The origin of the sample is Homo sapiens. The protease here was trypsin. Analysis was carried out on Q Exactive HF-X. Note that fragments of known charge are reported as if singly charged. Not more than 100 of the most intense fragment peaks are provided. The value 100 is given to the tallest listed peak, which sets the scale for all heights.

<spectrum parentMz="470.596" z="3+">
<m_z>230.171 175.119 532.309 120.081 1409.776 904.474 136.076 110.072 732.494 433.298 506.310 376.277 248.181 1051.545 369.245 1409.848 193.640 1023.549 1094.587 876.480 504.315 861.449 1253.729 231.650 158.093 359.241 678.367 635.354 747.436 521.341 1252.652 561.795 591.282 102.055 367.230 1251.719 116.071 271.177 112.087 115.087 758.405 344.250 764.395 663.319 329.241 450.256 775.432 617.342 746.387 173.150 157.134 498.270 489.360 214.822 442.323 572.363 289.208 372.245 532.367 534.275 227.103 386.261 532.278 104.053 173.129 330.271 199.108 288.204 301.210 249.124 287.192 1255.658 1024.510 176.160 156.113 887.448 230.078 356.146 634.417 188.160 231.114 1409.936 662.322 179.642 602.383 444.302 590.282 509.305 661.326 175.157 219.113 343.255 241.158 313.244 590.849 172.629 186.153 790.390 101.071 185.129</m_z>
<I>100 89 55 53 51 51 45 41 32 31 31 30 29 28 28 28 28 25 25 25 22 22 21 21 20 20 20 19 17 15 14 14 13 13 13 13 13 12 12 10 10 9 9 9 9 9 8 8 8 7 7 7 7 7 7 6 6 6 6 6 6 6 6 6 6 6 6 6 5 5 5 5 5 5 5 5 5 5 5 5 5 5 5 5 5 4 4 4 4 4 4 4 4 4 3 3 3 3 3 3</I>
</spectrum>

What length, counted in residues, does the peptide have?
A total of 9 residues.

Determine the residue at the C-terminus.
Arginine (R).

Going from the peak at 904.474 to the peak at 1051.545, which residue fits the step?
Gap: 147.071 | Match: phenylalanine (F) | Residue mass: 147.068

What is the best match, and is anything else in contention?
[TMT6plex]-RYPEEFALR
Conf.: 99%

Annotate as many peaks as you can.
y1 at 175.119, y2 at 288.204, y3 at 359.241, y4 at 506.310, y5 at 635.354, y6 at 764.395, y7 at 861.449, y8 at 1024.510, b1^2 at 193.640, b4 at 775.432, b5 at 904.474, b6 at 1051.545, b7^2 at 561.795, y1-17 at 158.093, y2-17 at 271.177, y5-18 at 617.342, y6-18 at 746.387, b2-17 at 532.309, b4-17 at 758.405, b5-17 at 887.448, a2 at 521.341, a4 at 747.436, a5 at 876.480, a6 at 1023.549, prec at 1409.776, internal PEE at 356.146, imm(E) at 102.055, imm(R-17) at 112.087, imm(F) at 120.081, imm(Y) at 136.076, whole tag at 230.171

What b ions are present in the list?
b1, b4, b5, b6 and b7.